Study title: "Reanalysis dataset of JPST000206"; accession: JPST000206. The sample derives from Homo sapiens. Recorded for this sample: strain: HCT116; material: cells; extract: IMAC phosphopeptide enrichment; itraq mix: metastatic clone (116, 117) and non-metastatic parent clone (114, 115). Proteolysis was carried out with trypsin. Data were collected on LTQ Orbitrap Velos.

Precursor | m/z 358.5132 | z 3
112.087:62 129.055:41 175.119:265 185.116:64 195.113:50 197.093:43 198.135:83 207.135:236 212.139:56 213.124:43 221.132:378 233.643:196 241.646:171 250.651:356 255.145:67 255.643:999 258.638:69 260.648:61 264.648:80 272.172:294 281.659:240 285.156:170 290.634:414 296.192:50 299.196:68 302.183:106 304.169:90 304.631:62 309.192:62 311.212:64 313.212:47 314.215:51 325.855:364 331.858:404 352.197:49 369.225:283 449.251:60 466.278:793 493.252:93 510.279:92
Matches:
#1 [+144.1021]-QPPAS[+79.9663]PPR: fairly high, 90%
Modified residues: an iTRAQ 4-plex tag on the N-terminus and phosphorylation on S5; Calculated mass: 1072.5188 Da; Precursor error: -1.0 ppm; Bond coverage: 3 of 7; Protein match: Proline-rich protein 14 (PRR14, Q9BWN1); Residues: 89-96; Organism: Homo sapiens; Observed mass: 1072.518 Da; Residues the ladder does not order: Q1-S5
Explained peaks: 325.855: precursor-H3PO4 3+ | 272.172: y2 | 369.225: y3 | 175.119: y1 | 255.145: y2-NH3 | 185.116: y3 2+ | 112.087: imm R-NH3 | 449.251: b3-H2O | 352.197: b2-H2O